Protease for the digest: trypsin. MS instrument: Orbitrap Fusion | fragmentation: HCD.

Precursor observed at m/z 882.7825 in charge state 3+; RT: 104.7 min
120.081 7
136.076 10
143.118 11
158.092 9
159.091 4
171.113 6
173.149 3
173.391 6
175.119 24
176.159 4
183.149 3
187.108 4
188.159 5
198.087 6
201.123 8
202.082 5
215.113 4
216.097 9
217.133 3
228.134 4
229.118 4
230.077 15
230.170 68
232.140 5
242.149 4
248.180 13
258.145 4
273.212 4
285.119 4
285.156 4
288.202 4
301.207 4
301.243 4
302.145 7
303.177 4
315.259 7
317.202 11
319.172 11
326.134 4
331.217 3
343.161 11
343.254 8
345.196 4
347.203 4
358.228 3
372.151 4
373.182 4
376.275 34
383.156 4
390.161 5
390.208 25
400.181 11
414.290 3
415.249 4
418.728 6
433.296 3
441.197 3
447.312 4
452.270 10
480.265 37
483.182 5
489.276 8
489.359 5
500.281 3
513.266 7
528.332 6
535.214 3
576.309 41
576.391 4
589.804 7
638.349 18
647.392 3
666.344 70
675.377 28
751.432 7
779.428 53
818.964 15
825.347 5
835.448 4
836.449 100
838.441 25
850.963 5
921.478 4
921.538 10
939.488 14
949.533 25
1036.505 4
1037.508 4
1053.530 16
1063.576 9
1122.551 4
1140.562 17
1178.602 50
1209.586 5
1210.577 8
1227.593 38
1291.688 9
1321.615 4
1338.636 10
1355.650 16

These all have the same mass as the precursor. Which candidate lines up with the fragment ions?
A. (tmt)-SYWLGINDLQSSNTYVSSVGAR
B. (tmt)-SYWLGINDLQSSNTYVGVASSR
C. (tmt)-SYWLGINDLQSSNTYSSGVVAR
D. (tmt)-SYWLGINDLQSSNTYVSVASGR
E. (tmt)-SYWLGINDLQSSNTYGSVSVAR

(D)

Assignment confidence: 0.99
Fragment annotation:
- y1 +R, 175.119
- y2 +G, 232.140
- y3 +S, 319.172
- y4 +A, 390.208
- y5 +V, 489.276
- y6 +S, 576.309
- y7 +V, 675.377
- y8 +Y, 838.441
- y9 +T, 939.488
- y10 +N, 1053.530
- y11 +S, 1140.562
- y12 +S, 1227.593
- y13 +Q, 1355.650
- b1 +(tmt)-S, 317.202
- b2 +Y, 480.265
- b3 +W, 666.344
- b4 +L, 779.428
- b5 +G, 836.449
- b6 +I, 949.533
- b7 +N, 1063.576
- b8 +D, 1178.602
- b9 +L, 1291.688
- y1-NH3, 158.092
- y2-NH3, 215.113
- y3-NH3, 302.145
- y4-NH3, 373.182
- y9-H2O, 921.478
- y10-NH3, 1036.505
- y11-H2O, 1122.551
- y12-H2O, 1209.586
- y12-NH3, 1210.577
- y13-NH3, 1338.636
- a2, 452.270
- a3, 638.349
- a4, 751.432
- a6, 921.538
- int. LG-CO, 143.118
- int. LG, 171.113
- int. VS, 187.108
- int. QS-H2O, 198.087
- int. DL-CO, 201.123
- int. SN, 202.082
- int. QS, 216.097
- int. IN, 228.134
- int. DL, 229.118
- int. ND, 230.077
- int. LQ, 242.149
- int. SVA, 258.145
- int. GIN, 285.156
- int. IND, 343.161
- int. SSNT, 390.161
- int. GIND, 400.181
- Y immonium, 136.076
- W immonium, 159.091
- whole tag, 230.170
- y10-NH3 M+1, 1037.508